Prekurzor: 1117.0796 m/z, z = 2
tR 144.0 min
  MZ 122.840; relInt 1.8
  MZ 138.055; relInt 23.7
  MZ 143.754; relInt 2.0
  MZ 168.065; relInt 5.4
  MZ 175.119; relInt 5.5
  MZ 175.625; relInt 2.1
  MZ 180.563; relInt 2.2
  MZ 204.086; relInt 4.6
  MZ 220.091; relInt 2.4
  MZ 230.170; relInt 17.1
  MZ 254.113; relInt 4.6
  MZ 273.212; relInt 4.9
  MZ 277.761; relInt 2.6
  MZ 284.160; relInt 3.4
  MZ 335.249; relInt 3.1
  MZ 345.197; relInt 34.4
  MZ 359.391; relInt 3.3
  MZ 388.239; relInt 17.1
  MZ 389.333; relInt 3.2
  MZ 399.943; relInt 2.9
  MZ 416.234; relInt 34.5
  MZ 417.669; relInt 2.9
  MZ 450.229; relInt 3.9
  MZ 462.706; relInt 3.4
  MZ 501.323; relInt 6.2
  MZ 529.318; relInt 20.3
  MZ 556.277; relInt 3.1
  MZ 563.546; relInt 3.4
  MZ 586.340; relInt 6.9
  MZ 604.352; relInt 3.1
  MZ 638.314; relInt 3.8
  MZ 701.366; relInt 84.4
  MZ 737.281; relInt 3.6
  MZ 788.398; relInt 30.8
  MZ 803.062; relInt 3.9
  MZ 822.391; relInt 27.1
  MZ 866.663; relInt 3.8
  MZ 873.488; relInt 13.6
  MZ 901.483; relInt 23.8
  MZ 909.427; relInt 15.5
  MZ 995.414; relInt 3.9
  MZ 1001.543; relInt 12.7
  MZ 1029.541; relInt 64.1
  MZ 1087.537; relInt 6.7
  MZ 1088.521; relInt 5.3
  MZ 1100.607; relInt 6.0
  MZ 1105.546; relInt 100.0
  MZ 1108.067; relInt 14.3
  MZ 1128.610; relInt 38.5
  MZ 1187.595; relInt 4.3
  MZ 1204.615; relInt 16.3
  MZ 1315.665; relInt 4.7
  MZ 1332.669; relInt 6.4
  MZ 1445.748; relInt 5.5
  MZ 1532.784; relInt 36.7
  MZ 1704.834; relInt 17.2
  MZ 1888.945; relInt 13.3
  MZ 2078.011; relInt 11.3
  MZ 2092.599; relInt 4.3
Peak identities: y1 175.119, cleaved tag 230.170, internal PVS 284.160, b1 345.197, a2 388.239, b2 416.234, y4 450.229, a3 501.323, b3 529.318, b4 586.340, y6 638.314, b5 701.366, b6 788.398, y8 822.391, a7 873.488, b7 901.483, y9 909.427, a8 1001.543, b8 1029.541, y11-H2O 1087.537, y11-NH3 1088.521, a9 1100.607, y11 1105.546, prec-H2O^2 1108.067, b9 1128.610, y12-NH3 1187.595, y12 1204.615, y13 1332.669, y14 1445.748, y15 1532.784, y17 1704.834, y19 1888.945
Proposed peptides:
#1 [TMT6plex]-DALGDSLQVPVSPSSTTSSR (confidence 0.99)
Chemical formula: C90[13C]4H158N25[15N]O36
Calculated monoisotopic mass: 2232.1437 Da
Bonds covered: 14 of 19
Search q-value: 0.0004
Protein: PALM2-AKAP2 fusion protein (PALM2AKAP2, Q9Y2D5)
Neutral mass: 2232.145 Da
Residues the ladder does not order: P10-V11, P13-S14, S15-T16, T17-S19

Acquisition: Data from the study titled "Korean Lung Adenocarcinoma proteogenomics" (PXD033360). Sampled organism(s): Homo sapiens. Conditions of this sample: material: lung tissue; clinical group: never-smoker lung adenocarcinoma without EGFR or ALK alteration; extract: tryptic peptides, high-pH reversed-phase fraction, global proteome; fraction: 8. Proteins were cut into peptides with trypsin. The measurements used Q Exactive as the mass spectrometer and HCD for fragmentation.